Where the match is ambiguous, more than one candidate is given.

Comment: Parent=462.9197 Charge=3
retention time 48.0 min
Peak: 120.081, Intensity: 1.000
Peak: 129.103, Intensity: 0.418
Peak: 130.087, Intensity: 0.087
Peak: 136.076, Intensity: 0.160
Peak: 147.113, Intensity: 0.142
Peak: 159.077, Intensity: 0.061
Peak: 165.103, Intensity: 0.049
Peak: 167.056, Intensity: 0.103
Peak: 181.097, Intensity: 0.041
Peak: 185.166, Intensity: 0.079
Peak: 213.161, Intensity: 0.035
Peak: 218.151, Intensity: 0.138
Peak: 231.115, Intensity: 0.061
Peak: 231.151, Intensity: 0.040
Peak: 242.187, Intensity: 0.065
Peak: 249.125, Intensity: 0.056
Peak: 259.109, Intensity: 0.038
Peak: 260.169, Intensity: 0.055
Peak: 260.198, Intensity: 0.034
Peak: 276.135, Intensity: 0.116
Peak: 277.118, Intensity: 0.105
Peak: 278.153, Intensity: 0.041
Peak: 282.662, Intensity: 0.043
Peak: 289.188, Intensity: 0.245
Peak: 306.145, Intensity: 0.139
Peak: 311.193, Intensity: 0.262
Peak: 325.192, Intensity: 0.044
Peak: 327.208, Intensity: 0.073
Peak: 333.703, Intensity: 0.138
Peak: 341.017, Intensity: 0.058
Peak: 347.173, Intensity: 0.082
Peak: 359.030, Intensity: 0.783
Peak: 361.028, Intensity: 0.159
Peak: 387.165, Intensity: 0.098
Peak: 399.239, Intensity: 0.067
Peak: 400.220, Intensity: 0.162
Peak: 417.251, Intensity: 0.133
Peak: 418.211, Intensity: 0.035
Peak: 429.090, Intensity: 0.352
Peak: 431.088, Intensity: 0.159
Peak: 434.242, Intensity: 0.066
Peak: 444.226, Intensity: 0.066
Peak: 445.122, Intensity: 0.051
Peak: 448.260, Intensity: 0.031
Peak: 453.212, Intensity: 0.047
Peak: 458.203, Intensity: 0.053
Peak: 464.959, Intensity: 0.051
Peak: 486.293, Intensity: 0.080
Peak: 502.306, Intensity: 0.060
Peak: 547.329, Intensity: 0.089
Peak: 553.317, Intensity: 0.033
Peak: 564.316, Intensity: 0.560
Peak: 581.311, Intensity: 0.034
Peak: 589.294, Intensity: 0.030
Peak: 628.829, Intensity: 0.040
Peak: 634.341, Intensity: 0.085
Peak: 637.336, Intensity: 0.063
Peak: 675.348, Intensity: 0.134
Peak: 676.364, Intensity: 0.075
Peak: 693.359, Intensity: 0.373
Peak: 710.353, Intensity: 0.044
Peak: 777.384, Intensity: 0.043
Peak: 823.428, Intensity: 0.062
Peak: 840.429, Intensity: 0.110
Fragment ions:
147.113,y1 +K
218.151,y2 +A
289.188,y3 +A
417.251,y4 +Q
564.316,y5 +F
282.662,y5^2
693.359,y6 +E
840.429,y7 +F
637.336,y11^2
242.187,b2 +LK
547.329,b5 +TGF
129.103,y1-18
130.087,y1-17
399.239,y4-18
400.220,y4-17
675.348,y6-18
159.077,internal TG
249.125,internal FE-28
259.109,internal FE-18
276.135,internal FQ
277.118,internal FE
306.145,internal TGF
347.173,internal FQA
418.211,internal FQAA
434.242,internal KTGF
453.212,internal TGFF
120.081,immonium F
Candidate sequences:
1. LKTGFFEFQAAK	almost certain, 99%
Modified residues: none
Formula: C67H99N15O17
Calculated mass: 1385.7343 Da
Error: +2.1 ppm
Bonds covered: 9 of 11
Protein: Leucine--tRNA ligase, cytoplasmic (LARS1, Q9P2J5)
Precursor neutral mass: 1385.737 Da
Residues whose order the peaks leave open: T3-F5

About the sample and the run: The sample was sourced from Homo sapiens. The fragments were produced by HCD.